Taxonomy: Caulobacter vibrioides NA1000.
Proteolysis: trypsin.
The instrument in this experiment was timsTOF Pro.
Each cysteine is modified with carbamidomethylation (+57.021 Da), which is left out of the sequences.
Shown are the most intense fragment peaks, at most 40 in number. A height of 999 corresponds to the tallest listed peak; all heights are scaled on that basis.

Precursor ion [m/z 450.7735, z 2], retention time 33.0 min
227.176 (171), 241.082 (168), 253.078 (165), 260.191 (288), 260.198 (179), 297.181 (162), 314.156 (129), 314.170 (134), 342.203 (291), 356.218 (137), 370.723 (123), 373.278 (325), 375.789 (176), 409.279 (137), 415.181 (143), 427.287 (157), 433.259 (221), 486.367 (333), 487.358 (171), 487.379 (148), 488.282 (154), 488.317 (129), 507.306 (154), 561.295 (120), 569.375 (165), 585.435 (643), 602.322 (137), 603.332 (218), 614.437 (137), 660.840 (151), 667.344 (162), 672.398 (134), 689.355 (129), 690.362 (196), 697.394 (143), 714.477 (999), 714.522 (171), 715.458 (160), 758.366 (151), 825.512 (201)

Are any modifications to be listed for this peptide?
The answer is no.

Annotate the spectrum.
| m/z | ion |
|---|---|
| 260.198 | y2+ |
| 373.278 | y3+ |
| 486.367 | y4+ |
| 585.435 | y5+ |
| 714.477 | y6+ |
| 415.181 | b4+ |
| 825.512 | y7-H2O+ |
| 342.203 | int(EVL) |

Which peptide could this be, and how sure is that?
1. GEEVLLIK | near certain

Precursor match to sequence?
Theoretical m/z 450.7737; mass error -0.4 ppm.